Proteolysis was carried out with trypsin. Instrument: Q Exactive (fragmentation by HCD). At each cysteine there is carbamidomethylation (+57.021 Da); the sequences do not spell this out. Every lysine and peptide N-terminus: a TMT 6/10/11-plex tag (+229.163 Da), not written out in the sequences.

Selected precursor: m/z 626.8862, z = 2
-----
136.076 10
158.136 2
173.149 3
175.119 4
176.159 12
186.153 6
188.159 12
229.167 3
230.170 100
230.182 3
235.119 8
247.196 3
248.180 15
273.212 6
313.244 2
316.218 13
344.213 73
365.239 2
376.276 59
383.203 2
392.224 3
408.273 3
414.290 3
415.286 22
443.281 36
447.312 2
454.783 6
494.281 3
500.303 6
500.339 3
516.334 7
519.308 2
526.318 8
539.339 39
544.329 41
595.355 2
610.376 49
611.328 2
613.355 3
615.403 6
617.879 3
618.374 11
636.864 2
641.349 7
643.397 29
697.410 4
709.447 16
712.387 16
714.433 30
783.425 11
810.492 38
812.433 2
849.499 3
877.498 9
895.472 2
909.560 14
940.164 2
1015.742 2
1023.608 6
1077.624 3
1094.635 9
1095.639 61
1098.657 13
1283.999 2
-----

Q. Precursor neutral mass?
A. Applying (m/z − 1.00728) × 2 yields 1251.758 Da.

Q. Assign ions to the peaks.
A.
| m/z | ion |
|---|---|
| 376.276 | y1 |
| 539.339 | y2 |
| 610.376 | y3 |
| 709.447 | y4 |
| 810.492 | y5 |
| 909.560 | y6 |
| 344.213 | b1 |
| 443.281 | b2 |
| 544.329 | b3 |
| 643.397 | b4 |
| 714.433 | b5 |
| 877.498 | b6 |
| 526.318 | b3-H2O |
| 697.410 | b5-NH3 |
| 316.218 | a1 |
| 415.286 | a2 |
| 516.334 | a3 |
| 615.403 | a4 |
| 849.499 | a6 |
| 617.879 | precursor-H2O(2+) |
| 618.374 | precursor-NH3(2+) |
| 136.076 | Y immonium |
| 230.170 | tag ion |

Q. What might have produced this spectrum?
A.
* NVTVAYK (prob. 99%)

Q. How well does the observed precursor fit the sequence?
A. The error is -1.1 ppm relative to the theoretical m/z of 626.8869.

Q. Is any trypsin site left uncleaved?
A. There are none.

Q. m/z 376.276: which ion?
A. The ion y1 accounts for m/z 376.276: the last residue (K), charge 1+.

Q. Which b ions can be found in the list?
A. b1, b2, b3, b4, b5 and b6.